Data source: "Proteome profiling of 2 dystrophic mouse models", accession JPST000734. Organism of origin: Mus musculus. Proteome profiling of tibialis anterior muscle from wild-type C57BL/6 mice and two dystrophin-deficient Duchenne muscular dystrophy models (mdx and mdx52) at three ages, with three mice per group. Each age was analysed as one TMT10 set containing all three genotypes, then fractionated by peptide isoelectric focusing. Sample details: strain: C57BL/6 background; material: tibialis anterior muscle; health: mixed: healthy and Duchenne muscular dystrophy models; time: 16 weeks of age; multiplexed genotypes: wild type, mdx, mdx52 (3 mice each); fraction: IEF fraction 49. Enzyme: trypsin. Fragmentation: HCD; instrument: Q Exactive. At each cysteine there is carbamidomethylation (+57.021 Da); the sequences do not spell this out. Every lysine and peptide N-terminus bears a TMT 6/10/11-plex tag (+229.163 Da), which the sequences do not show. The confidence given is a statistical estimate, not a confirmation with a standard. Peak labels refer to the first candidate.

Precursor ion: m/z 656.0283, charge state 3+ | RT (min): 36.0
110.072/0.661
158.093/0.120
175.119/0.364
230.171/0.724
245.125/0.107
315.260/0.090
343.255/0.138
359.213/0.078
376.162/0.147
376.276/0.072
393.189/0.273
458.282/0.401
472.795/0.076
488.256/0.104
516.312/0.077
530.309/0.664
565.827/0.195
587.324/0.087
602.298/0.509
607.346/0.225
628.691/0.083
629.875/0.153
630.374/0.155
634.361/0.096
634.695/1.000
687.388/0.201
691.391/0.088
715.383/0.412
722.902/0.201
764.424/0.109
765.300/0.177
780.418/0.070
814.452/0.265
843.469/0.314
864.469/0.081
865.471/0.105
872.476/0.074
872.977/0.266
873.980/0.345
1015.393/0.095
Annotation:
175.119 y1 +R
343.255 b1 +L
458.282 b2 +D
587.324 b3 +E
472.795 b4 2+ +K
530.309 b5 2+ +D
565.827 b6 2+ +A
158.093 y1-NH3
245.125 y2-NH3
843.469 y8-CH4SO
315.260 a1
634.695 precursor-CH4SO 3+
230.171 whole tag
Sequence: LDEKDAM(ox)VSQLSR
Certainty: 99%
Other candidates: -
Precursor error: +1.2 ppm
Explained intensity: 46%
Bonds covered: 7 of 12
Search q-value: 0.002
Species: Mus musculus
Neutral mass: 1965.063 Da
Order not fixed by the main ion series: M7-S12